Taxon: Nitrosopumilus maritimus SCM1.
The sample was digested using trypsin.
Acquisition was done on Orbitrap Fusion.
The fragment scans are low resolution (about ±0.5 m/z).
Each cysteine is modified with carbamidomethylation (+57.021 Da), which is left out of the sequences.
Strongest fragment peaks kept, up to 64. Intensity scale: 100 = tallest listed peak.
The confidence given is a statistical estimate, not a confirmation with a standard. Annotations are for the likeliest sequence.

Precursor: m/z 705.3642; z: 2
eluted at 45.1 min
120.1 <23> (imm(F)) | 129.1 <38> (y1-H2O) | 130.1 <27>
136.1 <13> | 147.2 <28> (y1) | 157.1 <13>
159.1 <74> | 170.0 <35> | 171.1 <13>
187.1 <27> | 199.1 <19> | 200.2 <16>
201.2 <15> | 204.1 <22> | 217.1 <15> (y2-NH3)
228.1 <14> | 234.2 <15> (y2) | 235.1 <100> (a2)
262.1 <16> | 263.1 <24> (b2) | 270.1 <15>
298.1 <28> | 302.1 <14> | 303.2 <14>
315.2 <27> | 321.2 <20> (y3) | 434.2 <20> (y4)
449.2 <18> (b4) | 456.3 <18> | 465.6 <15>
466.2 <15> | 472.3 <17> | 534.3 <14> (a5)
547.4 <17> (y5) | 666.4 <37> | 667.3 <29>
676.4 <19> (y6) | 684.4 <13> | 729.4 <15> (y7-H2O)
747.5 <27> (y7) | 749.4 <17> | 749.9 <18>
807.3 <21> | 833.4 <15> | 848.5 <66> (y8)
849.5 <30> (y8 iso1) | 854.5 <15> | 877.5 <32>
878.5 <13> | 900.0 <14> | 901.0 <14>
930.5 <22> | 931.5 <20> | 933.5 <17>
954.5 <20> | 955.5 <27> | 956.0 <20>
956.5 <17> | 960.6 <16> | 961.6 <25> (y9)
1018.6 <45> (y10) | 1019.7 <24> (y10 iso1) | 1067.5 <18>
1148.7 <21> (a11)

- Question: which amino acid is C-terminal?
  Lysine, written K.

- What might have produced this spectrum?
  DFEGLTAEILSSK
Confidence: high, 99%